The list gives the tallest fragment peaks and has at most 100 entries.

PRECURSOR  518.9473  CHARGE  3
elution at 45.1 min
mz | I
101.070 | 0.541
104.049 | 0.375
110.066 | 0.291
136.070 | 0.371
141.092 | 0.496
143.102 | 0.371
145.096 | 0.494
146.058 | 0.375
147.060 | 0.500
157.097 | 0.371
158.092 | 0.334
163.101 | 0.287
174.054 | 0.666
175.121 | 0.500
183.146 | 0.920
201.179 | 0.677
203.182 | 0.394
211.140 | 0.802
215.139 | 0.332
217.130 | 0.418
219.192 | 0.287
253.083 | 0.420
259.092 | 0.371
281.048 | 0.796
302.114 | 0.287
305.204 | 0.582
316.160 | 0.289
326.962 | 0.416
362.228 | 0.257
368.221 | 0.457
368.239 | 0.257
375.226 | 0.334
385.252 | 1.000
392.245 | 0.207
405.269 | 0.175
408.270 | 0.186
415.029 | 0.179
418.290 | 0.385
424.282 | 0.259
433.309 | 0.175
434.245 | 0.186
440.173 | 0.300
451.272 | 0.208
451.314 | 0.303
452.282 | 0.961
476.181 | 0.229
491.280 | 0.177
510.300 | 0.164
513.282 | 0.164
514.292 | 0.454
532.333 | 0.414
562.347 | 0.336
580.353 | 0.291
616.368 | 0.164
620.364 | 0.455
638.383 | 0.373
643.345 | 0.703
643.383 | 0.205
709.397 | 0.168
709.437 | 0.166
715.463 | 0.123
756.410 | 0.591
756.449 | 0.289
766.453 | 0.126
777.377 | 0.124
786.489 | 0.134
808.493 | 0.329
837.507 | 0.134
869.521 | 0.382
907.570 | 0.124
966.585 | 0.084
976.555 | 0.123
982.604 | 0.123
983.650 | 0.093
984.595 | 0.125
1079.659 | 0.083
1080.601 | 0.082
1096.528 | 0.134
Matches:
* [Acetyl]-MQSSPLLLEEPIR | high, 99%
Molecular formula: C68H115N17O22S
Monoisotopic mass: 1553.8123 Da
Explained intensity: 17%
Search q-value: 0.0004
Protein's organism: Arachis hypogaea
Measured neutral mass: 1553.820 Da
Residues the ladder does not order: M1-Q2, P11-I12
Ions assigned: {"y1-NH3": 158.092, "y1": 175.121, "b2": 302.114, "y3-NH3": 368.239, "y3": 385.252, "b4": 476.181, "precursor-NH3^3": 513.282, "y4": 514.292, "y5": 643.345, "y7": 869.521, "y8": 982.604, "y9": 1079.659}

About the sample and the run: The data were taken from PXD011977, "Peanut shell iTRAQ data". The sample was prepared from Arachis hypogaea. Conditions of this sample: run type: fraction series; material: shell; extract: high-pH reversed-phase peptide fraction; itraq channels: mixed treatment conditions. Proteolysis: trypsin. The data come from TripleTOF 5600.